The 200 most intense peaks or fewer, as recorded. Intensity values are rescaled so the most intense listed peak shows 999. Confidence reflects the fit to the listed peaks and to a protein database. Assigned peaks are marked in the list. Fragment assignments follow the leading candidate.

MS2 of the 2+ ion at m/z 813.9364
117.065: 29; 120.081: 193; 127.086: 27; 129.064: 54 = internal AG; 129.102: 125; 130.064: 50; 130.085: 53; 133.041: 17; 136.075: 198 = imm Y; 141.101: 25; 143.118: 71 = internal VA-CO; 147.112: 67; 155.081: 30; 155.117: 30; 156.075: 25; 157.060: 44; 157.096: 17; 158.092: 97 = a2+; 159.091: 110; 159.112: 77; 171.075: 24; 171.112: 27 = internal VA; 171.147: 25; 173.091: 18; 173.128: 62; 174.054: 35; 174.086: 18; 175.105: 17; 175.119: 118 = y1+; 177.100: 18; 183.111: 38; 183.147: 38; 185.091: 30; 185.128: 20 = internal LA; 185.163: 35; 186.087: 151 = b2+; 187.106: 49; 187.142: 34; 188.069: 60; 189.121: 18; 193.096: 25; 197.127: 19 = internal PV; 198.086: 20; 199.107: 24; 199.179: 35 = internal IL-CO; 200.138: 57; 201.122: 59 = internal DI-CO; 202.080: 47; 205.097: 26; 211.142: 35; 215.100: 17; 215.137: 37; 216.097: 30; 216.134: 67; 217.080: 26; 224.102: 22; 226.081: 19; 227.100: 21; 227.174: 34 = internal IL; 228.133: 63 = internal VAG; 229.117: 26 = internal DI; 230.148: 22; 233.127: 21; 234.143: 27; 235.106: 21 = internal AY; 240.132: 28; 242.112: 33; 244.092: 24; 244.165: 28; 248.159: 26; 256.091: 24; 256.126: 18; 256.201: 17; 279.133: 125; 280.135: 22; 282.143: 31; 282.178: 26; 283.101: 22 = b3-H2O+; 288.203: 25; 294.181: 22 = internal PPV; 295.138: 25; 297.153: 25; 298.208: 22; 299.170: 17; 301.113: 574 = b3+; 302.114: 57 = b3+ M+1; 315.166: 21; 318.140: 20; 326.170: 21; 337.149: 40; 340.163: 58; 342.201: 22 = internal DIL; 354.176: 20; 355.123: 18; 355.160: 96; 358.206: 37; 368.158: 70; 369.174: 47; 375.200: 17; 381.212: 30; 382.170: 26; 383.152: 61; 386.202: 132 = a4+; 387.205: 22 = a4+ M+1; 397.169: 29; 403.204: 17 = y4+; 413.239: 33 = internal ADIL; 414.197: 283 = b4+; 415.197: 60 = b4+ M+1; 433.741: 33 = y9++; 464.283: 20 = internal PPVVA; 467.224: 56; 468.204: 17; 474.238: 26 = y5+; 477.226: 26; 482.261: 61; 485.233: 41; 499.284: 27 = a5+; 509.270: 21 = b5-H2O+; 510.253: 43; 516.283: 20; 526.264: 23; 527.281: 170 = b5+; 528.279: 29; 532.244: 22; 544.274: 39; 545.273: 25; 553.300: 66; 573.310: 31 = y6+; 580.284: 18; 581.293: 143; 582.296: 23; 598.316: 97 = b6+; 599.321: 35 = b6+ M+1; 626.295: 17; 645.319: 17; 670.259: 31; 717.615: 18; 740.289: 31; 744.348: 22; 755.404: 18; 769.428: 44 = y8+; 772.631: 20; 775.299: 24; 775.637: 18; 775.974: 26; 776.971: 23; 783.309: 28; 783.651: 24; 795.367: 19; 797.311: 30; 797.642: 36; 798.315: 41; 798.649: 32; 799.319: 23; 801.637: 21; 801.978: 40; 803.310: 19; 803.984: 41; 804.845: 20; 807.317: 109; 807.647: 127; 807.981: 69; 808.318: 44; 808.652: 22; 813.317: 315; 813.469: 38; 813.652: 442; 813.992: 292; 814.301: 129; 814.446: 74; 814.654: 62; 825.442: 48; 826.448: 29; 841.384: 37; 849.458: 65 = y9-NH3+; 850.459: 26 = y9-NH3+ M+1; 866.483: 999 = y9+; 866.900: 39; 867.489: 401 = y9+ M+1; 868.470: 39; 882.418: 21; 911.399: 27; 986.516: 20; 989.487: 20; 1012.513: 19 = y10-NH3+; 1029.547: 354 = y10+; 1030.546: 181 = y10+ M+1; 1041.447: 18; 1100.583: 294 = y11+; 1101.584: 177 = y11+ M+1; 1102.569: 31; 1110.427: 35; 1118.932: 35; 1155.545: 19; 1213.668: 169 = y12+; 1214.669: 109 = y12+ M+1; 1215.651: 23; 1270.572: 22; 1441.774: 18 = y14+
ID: (+57.02)-GADILAYPPVVAGGNR
Estimated probability: 0.70
Precursor neutral mass: 1625.858 Da

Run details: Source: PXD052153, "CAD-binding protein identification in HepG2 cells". Species of origin: Homo sapiens. The sample: strain: HepG2; material: cell lysate; genotype: stable expression of FLAG-tagged CAD; treatment: pull-down with bait FLAG-CAD; extract: anti-FLAG M2 affinity purification, on-bead tryptic digest. Digestion: trypsin. Instrument: Q Exactive; fragmentation: HCD.